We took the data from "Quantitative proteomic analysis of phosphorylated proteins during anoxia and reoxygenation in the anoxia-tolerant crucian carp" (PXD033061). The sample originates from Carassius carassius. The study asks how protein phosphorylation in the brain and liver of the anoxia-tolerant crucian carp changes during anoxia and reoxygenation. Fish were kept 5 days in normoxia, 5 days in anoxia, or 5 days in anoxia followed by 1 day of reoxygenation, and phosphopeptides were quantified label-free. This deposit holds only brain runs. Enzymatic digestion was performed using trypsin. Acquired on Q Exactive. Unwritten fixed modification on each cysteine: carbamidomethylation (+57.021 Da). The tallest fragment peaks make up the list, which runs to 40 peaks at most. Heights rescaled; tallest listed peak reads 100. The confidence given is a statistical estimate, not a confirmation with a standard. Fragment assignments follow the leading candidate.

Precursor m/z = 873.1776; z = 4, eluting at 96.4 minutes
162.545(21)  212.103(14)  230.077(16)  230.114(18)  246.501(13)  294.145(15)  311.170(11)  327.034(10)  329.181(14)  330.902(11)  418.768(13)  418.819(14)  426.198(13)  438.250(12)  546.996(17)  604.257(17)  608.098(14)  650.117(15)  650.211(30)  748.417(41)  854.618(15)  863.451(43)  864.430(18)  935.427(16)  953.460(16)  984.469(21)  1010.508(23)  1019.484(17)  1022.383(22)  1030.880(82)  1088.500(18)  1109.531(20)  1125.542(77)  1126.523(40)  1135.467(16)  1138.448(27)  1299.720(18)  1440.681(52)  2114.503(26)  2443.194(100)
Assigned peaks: 748.417 y7+ | 863.451 y8+ +D | 1010.508 y9+ +F | 1125.542 y10+ +D | 1440.681 y13+ +DSI | 1019.484 y19++ | 230.114 b2+ +QT | 329.181 b3+ +V | 1126.523 b22++ | 212.103 b2-H2O+ | 311.170 b3-H2O+
Hits:
  QTVVNSCGTVGLVHAVANNQDSIDFDSDSALKK [0.90]
Explained intensity: 35%
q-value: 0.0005
Measured neutral mass: 3488.681 Da
Order not fixed by the main ion series: Q1-T2, V4-H14, A15-Q20, D21-S22, S27-K33